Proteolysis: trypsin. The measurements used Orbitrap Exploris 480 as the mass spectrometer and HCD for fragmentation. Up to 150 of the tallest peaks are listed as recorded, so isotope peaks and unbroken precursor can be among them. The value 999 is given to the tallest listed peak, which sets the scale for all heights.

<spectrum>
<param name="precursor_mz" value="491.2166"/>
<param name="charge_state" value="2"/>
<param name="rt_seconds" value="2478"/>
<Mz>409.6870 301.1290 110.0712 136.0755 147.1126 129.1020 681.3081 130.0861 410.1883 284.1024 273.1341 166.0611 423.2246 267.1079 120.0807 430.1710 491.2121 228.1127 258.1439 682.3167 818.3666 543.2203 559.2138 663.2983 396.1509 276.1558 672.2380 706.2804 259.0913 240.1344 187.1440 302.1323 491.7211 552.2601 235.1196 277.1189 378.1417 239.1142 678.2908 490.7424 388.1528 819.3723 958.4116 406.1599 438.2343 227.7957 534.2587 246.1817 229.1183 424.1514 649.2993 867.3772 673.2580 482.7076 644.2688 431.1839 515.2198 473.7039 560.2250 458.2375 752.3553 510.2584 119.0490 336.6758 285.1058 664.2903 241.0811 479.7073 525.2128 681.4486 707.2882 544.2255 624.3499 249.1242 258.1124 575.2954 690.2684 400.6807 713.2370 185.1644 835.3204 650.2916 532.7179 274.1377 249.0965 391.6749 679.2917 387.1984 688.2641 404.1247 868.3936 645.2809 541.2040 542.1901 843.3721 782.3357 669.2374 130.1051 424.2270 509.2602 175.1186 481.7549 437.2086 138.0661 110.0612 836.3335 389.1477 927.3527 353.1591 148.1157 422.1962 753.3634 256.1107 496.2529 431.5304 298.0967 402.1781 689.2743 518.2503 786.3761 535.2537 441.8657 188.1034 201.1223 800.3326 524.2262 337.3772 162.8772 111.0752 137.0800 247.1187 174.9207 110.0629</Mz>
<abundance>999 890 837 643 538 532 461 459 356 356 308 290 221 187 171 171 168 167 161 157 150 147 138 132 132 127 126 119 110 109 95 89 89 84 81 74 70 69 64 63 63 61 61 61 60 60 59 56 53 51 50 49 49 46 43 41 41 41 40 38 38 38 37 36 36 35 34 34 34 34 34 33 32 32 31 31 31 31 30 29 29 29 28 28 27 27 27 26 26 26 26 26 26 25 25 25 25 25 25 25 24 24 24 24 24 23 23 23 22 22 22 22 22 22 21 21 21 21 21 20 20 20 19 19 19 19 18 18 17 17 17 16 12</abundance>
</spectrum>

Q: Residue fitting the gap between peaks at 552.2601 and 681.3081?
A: The gap is 129.0480, which matches glutamate (E), residue mass 129.0426.

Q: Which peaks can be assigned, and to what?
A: y1 +K = 147.1126, y2 +E = 276.1558, y3 +F = 423.2246, y4 +E = 552.2601, y5 +E = 681.3081, y6 +H = 818.3666, y6²⁺ = 409.6870, b2 +YH = 301.1290, b3 +E = 430.1710, b4 +E = 559.2138, b5 +F = 706.2804, b6 +E = 835.3204, y1-H2O = 129.1020, y1-NH3 = 130.0861, y2-H2O = 258.1439, y4-H2O = 534.2587, y5-H2O = 663.2983, y6-H2O²⁺ = 400.6807, b4-H2O = 541.2040, a2 = 273.1341, a3 = 402.1781, a5 = 678.2908, precursor-NH3²⁺ = 482.7076, internal HE-CO = 239.1142, internal EE-H2O = 241.0811, internal HE-H2O = 249.0965, internal EF-CO = 249.1242, internal EE = 259.0913, internal HE = 267.1079, internal EF = 277.1189, internal HEE-H2O = 378.1417, internal EEF-H2O = 388.1528, internal HEE = 396.1509, internal EEF = 406.1599, internal HEEF = 543.2203, imm. H = 110.0712, imm. F = 120.0807, imm. Y = 136.0755, imm. H isotope = 111.0752, y1-H2O isotope = 130.1051, imm. Y isotope = 137.0800, y1 isotope = 148.1157, a2 isotope = 274.1377, b2 isotope = 302.1323, y6²⁺ isotope = 410.1883, y3 isotope = 424.2270, internal HEEF isotope = 544.2255, a5 isotope = 679.2917, y5 isotope = 682.3167, b5 isotope = 707.2882, y6 isotope = 819.3723

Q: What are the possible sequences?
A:
1. YHEEFEK - secure

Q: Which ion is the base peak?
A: The ion y6²⁺ accounts for m/z 409.6870: the last 6 residues (HEEFEK), charge 2+.